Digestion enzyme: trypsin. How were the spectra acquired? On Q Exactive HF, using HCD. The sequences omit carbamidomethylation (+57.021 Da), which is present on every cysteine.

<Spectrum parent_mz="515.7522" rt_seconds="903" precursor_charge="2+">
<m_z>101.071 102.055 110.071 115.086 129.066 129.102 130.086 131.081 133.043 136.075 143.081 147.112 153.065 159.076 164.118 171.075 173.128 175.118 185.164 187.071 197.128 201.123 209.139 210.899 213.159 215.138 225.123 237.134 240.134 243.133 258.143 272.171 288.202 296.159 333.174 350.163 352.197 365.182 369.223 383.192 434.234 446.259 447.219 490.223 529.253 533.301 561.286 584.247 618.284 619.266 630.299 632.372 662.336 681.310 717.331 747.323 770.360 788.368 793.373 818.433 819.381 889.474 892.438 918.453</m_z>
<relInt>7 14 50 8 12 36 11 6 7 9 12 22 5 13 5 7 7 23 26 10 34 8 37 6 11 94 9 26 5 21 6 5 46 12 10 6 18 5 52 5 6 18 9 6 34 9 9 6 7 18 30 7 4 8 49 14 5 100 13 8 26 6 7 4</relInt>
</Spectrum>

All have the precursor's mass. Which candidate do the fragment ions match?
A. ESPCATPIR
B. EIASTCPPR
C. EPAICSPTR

Option B. Series b and y, matched ions: 2 for A, 8 for B and 1 for C.

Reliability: 99%
Assignments: 175.118 (y1 +R); 272.171 (y2 +P); 369.223 (y3 +P); 529.253 (y4 +C); 630.299 (y5 +T); 717.331 (y6 +S); 788.368 (y7 +A); 243.133 (b2 +EI); 352.197 (y3-NH3); 350.163 (y6-H2O(2+)); 770.360 (y7-H2O); 225.123 (b2-H2O); 296.159 (b3-H2O); 383.192 (b4-H2O); 102.055 (a1); 215.138 (a2); 131.081 (int AS-CO); 159.076 (int AS); 133.043 (Imm-C(cam))